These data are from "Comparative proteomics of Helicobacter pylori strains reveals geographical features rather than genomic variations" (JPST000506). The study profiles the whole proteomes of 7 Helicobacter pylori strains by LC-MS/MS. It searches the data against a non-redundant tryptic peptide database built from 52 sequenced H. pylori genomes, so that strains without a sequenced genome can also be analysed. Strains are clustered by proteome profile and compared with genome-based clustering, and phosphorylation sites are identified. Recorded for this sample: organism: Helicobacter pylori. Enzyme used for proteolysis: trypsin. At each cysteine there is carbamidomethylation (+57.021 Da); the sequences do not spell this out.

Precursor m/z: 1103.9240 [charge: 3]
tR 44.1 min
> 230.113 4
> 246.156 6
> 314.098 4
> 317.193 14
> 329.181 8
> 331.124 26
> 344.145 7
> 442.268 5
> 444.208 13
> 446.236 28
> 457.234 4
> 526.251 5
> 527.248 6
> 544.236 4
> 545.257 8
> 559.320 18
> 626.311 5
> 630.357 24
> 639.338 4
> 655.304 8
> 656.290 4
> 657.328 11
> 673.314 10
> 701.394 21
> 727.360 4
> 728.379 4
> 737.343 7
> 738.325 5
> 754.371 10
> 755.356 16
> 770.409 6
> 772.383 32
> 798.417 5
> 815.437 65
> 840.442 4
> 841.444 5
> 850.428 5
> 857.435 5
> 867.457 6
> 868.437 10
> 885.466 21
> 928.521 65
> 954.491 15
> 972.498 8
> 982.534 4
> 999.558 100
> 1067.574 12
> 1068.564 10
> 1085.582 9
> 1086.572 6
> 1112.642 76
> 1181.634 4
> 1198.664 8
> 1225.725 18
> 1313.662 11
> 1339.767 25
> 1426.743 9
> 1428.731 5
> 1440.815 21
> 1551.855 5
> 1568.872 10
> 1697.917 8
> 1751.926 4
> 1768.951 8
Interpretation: SNEITQVISLIDDIAEQTNLLALNAAIEAAR, confident
Elemental formula: C142H241N39O51
Theoretical neutral mass: 3308.7464 Da
Mass error: +1.1 ppm
Intensity explained: 89%
Backbone bonds with an ion: 26 of 30
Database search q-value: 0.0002
Order not shown by the fragments: S1-E3, A30-R31
What each peak is:
230.113	int(TQ)
246.156	y2
314.098	b3-17
317.193	y3
329.181	int(TQV)
331.124	b3
344.145	int(IDD)
442.268	int(ITQV)
444.208	b4
446.236	y4
527.248	b5-18
545.257	b5
559.320	y5
630.357	y6
655.304	b6-18
656.290	b6-17
673.314	b6
701.394	y7
754.371	b7-18
755.356	b7-17
772.383	b7
798.417	y8-17
815.437	y8
867.457	b8-18
868.437	b8-17
885.466	b8
928.521	y9
954.491	b9-18
972.498	b9
982.534	y10-17
999.558	y10
1067.574	b10-18
1068.564	b10-17
1085.582	b10
1112.642	y11
1181.634	b11-17
1198.664	b11
1225.725	y12
1339.767	y13
1428.731	b13
1440.815	y14
1551.855	y15-17
1568.872	y15
1697.917	y16
1751.926	y17-17
1768.951	y17